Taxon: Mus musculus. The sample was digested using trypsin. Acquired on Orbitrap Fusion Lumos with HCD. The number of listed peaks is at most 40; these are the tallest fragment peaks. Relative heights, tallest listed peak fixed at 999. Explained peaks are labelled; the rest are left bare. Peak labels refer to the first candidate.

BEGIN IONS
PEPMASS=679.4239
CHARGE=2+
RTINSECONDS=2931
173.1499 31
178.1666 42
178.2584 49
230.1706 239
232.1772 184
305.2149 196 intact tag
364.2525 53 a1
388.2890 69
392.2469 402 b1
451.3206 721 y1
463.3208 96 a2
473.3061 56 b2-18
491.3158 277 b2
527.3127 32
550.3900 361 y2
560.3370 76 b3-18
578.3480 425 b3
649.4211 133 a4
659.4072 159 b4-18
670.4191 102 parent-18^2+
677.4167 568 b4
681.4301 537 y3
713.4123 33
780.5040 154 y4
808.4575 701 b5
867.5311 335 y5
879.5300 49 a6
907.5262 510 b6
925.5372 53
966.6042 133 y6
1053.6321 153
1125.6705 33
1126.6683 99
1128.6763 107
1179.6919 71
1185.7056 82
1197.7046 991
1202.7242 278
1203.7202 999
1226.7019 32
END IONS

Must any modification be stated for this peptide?
Yes - a TMTpro tag on the N-terminus and a TMTpro tag on K7.

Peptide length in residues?
Its length is 7 residues.

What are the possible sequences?
(tmtpro)-SVSVMVK(tmtpro) (0.99)

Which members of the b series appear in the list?
b1, b2, b3, b4, b5 and b6.

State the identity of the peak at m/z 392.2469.
The identity of the m/z 392.2469 peak is b1: the first residue (S), charge 1+.

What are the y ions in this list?
y1, y2, y3, y4, y5 and y6.